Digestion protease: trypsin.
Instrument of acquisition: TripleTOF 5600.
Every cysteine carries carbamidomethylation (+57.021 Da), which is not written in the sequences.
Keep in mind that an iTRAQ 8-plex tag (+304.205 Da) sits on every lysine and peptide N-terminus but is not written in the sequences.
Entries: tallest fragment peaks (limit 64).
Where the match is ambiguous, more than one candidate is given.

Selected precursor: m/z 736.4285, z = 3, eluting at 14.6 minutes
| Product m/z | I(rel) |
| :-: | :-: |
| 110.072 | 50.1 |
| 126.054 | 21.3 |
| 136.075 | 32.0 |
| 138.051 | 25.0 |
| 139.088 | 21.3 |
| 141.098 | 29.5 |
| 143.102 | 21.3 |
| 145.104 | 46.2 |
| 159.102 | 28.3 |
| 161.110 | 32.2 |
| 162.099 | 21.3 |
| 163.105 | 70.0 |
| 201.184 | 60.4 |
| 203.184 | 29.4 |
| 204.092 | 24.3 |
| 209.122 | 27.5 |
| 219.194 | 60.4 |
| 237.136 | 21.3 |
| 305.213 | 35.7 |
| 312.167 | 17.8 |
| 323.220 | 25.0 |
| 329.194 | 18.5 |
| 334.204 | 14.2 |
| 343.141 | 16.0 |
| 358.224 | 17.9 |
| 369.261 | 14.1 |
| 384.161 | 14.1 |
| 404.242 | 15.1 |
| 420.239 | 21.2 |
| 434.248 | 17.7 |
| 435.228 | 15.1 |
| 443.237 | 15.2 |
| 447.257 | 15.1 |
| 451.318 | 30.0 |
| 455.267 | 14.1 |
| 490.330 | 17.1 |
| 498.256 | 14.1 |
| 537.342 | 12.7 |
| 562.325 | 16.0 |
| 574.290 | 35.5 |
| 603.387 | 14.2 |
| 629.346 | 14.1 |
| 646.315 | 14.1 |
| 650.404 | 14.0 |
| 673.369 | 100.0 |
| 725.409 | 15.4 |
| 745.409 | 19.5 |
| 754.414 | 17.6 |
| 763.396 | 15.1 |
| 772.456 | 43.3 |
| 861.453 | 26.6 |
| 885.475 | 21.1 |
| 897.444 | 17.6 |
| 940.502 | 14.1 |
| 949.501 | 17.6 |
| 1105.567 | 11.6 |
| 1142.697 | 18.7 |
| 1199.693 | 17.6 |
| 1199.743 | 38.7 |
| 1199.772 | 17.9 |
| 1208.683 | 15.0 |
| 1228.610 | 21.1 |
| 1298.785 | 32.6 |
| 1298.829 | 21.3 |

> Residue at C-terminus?
It is arginine (R).

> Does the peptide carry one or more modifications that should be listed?
No, there is none to report.

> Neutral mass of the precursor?
Mass (neutral) 2206.264 Da, computed as (m/z − 1.00728) × 3.

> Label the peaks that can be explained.
y3 +PGR = 329.194, y6 +SGT = 574.290, y7 +V = 673.369, b1^2 +K = 369.261, b3^2 +LE = 490.330, b4 +Y = 1142.697, b5 +G = 1199.743, b6 +V = 1298.785, y3-NH3 = 312.167, y8-H2O = 754.414, imm(H) = 110.072, imm(Y) = 136.075, whole tag = 305.213

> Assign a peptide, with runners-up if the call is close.
KLEYGVHVVSGTPGR, probability 0.99

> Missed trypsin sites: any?
1, namely after K1.

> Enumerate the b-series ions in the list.
b1, b3, b4, b5 and b6.

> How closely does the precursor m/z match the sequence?
m/z calculated: 736.4301. Resulting error: -2.1 ppm.

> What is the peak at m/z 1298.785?
It is b6 at m/z 1298.785: the first 6 residues (KLEYGV), charge 1+.